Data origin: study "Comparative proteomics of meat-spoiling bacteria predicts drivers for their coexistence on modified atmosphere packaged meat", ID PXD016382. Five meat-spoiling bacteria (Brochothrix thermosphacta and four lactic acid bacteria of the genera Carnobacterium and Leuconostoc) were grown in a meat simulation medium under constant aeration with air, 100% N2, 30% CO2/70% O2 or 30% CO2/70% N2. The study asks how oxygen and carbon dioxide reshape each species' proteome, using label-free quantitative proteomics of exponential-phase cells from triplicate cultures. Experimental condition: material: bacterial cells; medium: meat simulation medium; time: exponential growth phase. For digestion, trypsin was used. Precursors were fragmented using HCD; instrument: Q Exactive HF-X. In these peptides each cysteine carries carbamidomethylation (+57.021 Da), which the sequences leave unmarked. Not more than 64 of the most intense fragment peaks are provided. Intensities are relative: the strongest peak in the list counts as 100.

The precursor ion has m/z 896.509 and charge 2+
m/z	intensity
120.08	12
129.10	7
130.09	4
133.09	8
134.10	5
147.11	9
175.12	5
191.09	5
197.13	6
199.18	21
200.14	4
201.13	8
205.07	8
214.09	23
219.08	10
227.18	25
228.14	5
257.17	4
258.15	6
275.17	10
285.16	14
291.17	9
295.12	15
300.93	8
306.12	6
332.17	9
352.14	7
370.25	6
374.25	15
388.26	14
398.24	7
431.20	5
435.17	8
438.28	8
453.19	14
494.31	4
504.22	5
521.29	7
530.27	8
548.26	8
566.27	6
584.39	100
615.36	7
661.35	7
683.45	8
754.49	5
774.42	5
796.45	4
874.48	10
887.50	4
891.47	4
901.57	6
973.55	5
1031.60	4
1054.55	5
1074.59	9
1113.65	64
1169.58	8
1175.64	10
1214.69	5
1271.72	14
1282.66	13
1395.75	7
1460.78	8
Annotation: y5 (584.39), y10 (1113.65), b2 (227.18), a2 (199.18), internal-FM[Oxidation] (295.12), b3 (374.25), y12 (1271.72), y3 (388.26), internal-FM[Oxidation]GT (453.19), F immonium (120.08), y2 (275.17), y1 (147.11), internal-M[Oxidation]G (205.07), internal-PVLQ (438.28), y6 (683.45), internal-PDFAV (530.27), internal-FM[Oxidation]G (352.14), b6-H2O (661.35), b4 (521.29), b6-CH4SO (615.36), y1-H2O (129.10), y3-H2O (370.25), y2-NH3 (258.15), internal-VP (197.13), y8 (901.57), internal-M[Oxidation]GT (306.12), internal-PDFA (431.20), y11 (1214.69), y7 (754.49), prec-H2O²⁺ (887.50), y1-NH3 (130.09), y2-H2O (257.17)
Top candidate: IIFM[Oxidation]GTPDFAVPVLQK (confidence 90%)
Modifications: oxidation on M4 | Chemical formula: C85H134N18O22S | Backbone bonds with an ion: 12 of 15 | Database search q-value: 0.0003 | Protein's organism: Brochothrix thermosphacta | Observed mass: 1791.003 Da | Order not shown by the fragments: P7-D8, P12-V13
Apparently also in the isolation window: VANIIIDYNDAGLFVR/2 at m/z 897.00, with y1 (175.12), b3 (285.16), b4 (398.24), y9 (1054.55), y10 (1169.58), y11 (1282.66), y12 (1395.75)